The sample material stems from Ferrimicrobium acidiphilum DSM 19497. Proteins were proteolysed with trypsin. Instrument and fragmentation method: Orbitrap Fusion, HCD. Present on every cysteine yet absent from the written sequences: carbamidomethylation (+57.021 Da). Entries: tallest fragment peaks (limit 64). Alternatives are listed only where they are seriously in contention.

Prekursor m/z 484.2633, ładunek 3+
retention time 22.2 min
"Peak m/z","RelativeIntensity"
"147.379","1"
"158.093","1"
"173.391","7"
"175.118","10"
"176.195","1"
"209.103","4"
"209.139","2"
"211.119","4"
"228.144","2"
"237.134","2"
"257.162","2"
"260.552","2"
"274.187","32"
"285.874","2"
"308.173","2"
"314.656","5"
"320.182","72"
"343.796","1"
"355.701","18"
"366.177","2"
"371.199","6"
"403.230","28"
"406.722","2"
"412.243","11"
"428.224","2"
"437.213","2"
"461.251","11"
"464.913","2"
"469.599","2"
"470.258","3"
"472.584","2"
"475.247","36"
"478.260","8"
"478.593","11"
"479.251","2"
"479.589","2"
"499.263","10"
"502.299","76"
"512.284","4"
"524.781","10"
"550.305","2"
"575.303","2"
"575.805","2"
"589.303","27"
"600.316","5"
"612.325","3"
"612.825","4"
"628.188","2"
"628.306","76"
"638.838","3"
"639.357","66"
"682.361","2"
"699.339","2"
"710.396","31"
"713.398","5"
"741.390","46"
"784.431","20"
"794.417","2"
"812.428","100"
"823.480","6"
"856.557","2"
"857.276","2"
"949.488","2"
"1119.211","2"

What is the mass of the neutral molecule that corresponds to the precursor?
(m/z − 1.00728) × 3 = 1449.768 Da.

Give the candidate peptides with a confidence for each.
1. AREAAELAHVEVR, secure

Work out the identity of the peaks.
{"175.118": "y1", "274.187": "y2", "403.230": "y3", "502.299": "y4", "639.357": "y5", "320.182": "y5(2+)", "710.396": "y6", "355.701": "y6(2+)", "823.480": "y7", "412.243": "y7(2+)", "512.284": "y9(2+)", "612.325": "y11(2+)", "228.144": "b2", "428.224": "b4", "499.263": "b5", "628.306": "b6", "314.656": "b6(2+)", "741.390": "b7", "371.199": "b7(2+)", "812.428": "b8", "406.722": "b8(2+)", "949.488": "b9", "475.247": "b9(2+)", "524.781": "b10(2+)", "589.303": "b11(2+)", "638.838": "b12(2+)", "158.093": "y1-NH3", "257.162": "y2-NH3", "211.119": "b2-NH3", "794.417": "b8-H2O", "713.398": "a7", "784.431": "a8", "478.260": "prec-H2O(3+)", "478.593": "prec-NH3(3+)", "209.103": "internal AH", "209.139": "internal HV-CO", "237.134": "internal HV", "308.173": "internal AHV", "366.177": "internal HVE", "437.213": "internal AHVE"}

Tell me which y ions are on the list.
y1, y2, y3, y4, y5, y6, y7, y9 and y11.

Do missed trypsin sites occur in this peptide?
The missed-cleavage count is 1, with no cut after R2.

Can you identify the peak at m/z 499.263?
You are looking at b5 at m/z 499.263, which corresponds to the first 5 residues (AREAA), charge 1+.

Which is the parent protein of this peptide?
Translation initiation factor IF-2 (infB, A0A0D8FYI4), residues 785 to 797.